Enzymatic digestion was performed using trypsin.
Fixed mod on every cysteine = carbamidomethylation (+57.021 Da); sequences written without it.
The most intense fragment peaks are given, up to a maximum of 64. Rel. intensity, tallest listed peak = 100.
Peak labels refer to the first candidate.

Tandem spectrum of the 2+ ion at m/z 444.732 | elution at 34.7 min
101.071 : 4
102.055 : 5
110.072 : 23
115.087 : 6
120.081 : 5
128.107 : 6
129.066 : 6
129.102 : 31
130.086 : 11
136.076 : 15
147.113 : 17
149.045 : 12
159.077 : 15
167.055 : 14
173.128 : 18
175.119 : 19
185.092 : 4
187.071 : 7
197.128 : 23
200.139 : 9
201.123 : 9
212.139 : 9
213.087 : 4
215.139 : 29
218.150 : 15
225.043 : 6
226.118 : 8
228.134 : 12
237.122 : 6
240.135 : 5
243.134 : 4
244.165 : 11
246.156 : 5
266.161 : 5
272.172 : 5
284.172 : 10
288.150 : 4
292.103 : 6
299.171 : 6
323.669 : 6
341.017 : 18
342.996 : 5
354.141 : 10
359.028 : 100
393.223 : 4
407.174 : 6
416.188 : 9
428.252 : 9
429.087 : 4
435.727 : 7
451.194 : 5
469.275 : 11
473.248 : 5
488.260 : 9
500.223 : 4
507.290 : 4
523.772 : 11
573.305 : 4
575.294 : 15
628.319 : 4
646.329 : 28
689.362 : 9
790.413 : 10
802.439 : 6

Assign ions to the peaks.
147.113 → y1 +K
284.172 → y2 +H
488.260 → y4 +GF
575.294 → y5 +S
288.150 → y5^2
646.329 → y6 +A
323.669 → y6^2
243.134 → b2 +EI
129.102 → y1-H2O
130.086 → y1-NH3
266.161 → y2-H2O
628.319 → y6-H2O
102.055 → a1
215.139 → a2
435.727 → parent-H2O^2
110.072 → Imm-H
120.081 → Imm-F

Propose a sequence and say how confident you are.
EIASGFHK
Chance of being right: 99%

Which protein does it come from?
Membrane-bound acylglycerophosphatidylinositol O-acyltransferase MBOAT7 (Mboat7, Q8CHK3), residues 129 to 136.

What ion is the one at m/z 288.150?
m/z: 288.150 | Ion: y5^2 | Description: the last 5 residues (SGFHK), charge 2+

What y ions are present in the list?
y1, y2, y4, y5 and y6.